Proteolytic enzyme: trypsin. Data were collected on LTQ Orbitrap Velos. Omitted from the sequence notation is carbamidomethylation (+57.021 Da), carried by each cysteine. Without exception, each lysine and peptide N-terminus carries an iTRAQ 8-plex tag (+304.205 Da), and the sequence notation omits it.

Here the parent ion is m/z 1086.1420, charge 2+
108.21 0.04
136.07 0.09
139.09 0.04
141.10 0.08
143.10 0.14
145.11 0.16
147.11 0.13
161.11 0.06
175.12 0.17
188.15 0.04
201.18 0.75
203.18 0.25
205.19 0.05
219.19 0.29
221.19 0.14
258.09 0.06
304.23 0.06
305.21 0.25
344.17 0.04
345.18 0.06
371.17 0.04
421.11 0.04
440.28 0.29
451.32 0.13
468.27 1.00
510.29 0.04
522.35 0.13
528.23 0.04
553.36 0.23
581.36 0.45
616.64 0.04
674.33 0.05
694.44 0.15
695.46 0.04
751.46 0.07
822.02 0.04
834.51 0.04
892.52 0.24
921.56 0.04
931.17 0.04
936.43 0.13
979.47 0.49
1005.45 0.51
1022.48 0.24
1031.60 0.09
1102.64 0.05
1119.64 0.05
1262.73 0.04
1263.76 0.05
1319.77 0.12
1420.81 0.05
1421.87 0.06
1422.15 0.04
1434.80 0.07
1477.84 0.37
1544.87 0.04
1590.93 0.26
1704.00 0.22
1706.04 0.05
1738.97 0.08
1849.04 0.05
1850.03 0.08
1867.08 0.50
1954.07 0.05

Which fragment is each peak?
451.32 y1 +K | 522.35 y2 +A | 892.52 y5 +PCI | 1319.77 y9 | 1420.81 y10 +T | 1477.84 y11 +G | 1590.93 y12 +L | 1704.00 y13 +L | 468.27 b1 +Y | 581.36 b2 +L | 694.44 b3 +L | 751.46 b4 +G | 1031.60 y6-NH3 | 1102.64 y7-NH3 | 1262.73 b9-NH3 | 440.28 a1 | 553.36 a2 | 258.09 internal-PC | 371.17 internal-PCI | 136.07 immonium Y | 305.21 tag ion

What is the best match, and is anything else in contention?
YLLGTSIARPCIAK [0.99]

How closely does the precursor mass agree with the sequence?
The calculated m/z is 1086.1452, so the error is -2.9 ppm.

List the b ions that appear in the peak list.
b1, b2, b3 and b4.